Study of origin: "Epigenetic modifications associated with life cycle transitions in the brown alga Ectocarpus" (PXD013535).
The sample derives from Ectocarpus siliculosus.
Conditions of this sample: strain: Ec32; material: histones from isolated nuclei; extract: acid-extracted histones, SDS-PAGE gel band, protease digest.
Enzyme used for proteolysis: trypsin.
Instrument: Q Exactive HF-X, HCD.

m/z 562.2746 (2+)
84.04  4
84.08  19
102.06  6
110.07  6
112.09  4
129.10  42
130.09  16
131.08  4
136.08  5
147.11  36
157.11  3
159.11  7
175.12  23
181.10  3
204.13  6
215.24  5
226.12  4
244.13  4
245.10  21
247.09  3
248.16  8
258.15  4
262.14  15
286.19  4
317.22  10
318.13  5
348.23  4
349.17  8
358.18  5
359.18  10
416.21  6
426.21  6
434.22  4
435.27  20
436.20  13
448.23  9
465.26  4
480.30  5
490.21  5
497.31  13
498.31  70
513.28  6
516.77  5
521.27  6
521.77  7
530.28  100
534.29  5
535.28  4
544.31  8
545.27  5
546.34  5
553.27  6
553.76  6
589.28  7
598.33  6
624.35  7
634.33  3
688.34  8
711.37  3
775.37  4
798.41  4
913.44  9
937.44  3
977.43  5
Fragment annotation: 84.08 (K-NH3 immonium) | 112.09 (R-NH3 immonium) | 129.10 (y1-H2O) | 130.09 (y1-NH3) | 147.11 (y1) | 244.13 (y2-H2O) | 262.14 (y2) | 349.17 (y3) | 426.21 (b4-CH4SO) | 436.20 (y4) | 490.21 (b4) | 530.28 (prec-CH4SO++) | 535.28 (y5) | 553.27 (prec-H2O++) | 553.76 (prec-NH3++) | 589.28 (b5) | 624.35 (b6-CH4SO) | 634.33 (y6) | 688.34 (b6) | 775.37 (b7) | 798.41 (b8-CH4SO) | 913.44 (b9-CH4SO) | 977.43 (b9)
Peptide matches:
1. RM[Oxidation]ADVVSSDK, high, 99%
Molecular formula: C44H78N14O18S
Calculated monoisotopic mass: 1122.5339 Da
Mass error: +0.6 ppm
Bond coverage: 6 of 9
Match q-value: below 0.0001
Protein match: protochlorophyllide reductase (POR, D8LBZ8)
Observed mass: 1122.535 Da
Order taken from the database: R1-D4